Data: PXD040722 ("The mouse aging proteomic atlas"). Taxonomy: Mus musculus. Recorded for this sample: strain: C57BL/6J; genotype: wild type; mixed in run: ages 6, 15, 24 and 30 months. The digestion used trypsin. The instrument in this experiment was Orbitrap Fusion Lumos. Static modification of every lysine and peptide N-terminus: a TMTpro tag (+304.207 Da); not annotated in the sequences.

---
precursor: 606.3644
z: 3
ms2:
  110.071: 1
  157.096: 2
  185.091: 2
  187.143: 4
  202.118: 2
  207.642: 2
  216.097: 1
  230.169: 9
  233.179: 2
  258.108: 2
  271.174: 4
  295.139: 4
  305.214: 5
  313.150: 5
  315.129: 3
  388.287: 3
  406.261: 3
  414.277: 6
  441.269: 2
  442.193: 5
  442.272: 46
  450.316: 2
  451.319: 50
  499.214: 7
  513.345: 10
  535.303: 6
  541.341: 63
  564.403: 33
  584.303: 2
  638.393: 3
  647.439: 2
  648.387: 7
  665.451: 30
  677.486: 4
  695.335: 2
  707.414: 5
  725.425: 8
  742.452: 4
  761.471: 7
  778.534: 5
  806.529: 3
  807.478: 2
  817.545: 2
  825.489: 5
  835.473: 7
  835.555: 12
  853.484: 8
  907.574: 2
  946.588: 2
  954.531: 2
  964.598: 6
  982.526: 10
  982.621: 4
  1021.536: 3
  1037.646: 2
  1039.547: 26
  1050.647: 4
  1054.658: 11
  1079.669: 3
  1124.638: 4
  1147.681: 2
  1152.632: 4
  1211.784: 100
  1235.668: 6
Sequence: HVPSQEGLTLK
Estimated probability: 0.99
Calculated mass: 1816.0704 Da; Precursor mass error: +0.5 ppm; Bond coverage: 10 of 10; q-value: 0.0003; Protein match: Obscurin (Obscn, A2AAJ9); Precursor neutral mass: 1816.071 Da
Interpreted peaks: imm H = 110.071 | internal PS-CO = 157.096 | internal PS = 185.091 | internal SQ = 216.097 | internal QE = 258.108 | b_2(2+) = 271.174 | internal PSQ-H2O = 295.139 | cleaved tag = 305.214 | internal PSQ = 313.150 | internal QEG = 315.129 | a_1 = 414.277 | internal PSQE = 442.193 | b_1 = 442.272 | y_1 = 451.319 | internal PSQEG = 499.214 | a_2 = 513.345 | b_2 = 541.341 | y_2 = 564.403 | b_3 = 638.393 | y_3-H2O = 647.439 | y_3 = 665.451 | b_4-H2O = 707.414 | b_4 = 725.425 | y_4 = 778.534 | y_5-H2O = 817.545 | a_5 = 825.489 | b_5-H2O = 835.473 | y_5 = 835.555 | b_5 = 853.484 | y_6-H2O = 946.588 | a_6 = 954.531 | y_6 = 964.598 | b_6 = 982.526 | b_7-H2O = 1021.536 | b_7 = 1039.547 | a_8 = 1124.638 | b_8 = 1152.632 | b_9-H2O = 1235.668